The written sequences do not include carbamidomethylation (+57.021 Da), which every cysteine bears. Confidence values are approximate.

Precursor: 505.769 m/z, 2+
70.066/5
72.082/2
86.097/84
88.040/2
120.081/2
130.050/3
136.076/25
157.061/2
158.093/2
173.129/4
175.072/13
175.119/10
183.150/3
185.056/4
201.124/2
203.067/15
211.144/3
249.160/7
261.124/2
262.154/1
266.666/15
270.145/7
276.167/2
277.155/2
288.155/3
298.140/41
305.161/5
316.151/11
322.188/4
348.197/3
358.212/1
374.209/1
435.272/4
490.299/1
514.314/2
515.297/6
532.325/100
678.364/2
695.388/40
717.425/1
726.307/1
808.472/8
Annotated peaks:
m/z 70.066: immonium P
m/z 86.097: immonium L/I
m/z 88.040: a1
m/z 120.081: immonium F
m/z 136.076: immonium Y
m/z 158.093: y1-NH3
m/z 173.129: internal-SL-CO
m/z 175.072: a2
m/z 175.119: y1
m/z 183.150: internal-PI-CO
m/z 185.056: b2-H2O
m/z 201.124: internal-SL
m/z 203.067: b2
m/z 211.144: internal-PI
m/z 249.160: internal-LY-CO
m/z 261.124: internal-YP
m/z 266.666: y4²⁺
m/z 277.155: internal-LY
m/z 288.155: a3
m/z 298.140: b3-H2O
m/z 305.161: y2-NH3
m/z 316.151: b3
m/z 322.188: y2
m/z 348.197: y5²⁺
m/z 358.212: internal-PIF
m/z 374.209: internal-LYP
m/z 435.272: y3
m/z 514.314: y4-H2O
m/z 515.297: y4-NH3
m/z 532.325: y4
m/z 678.364: y5-NH3
m/z 695.388: y5
m/z 808.472: y6
Best hit: DSLYPIFR - high
Chemical formula: C48H71N11O13
Calculated mass: 1009.5233 Da
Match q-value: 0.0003
Protein match: Slr0600 protein (slr0600, P74746)
Organism: Synechocystis sp.

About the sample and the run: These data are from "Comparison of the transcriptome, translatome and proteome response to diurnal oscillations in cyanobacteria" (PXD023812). The sample was obtained from Synechocystis sp. PCC 6803 substr. GT-I. Conditions of this sample: strain: PCC 6803 substrain GT-I; material: cells; medium: BG-11; setting: turbidostat photobioreactor, artificial day-night light regime, 7% CO2. Cleavage enzyme: trypsin. Acquired on Q Exactive HF with HCD.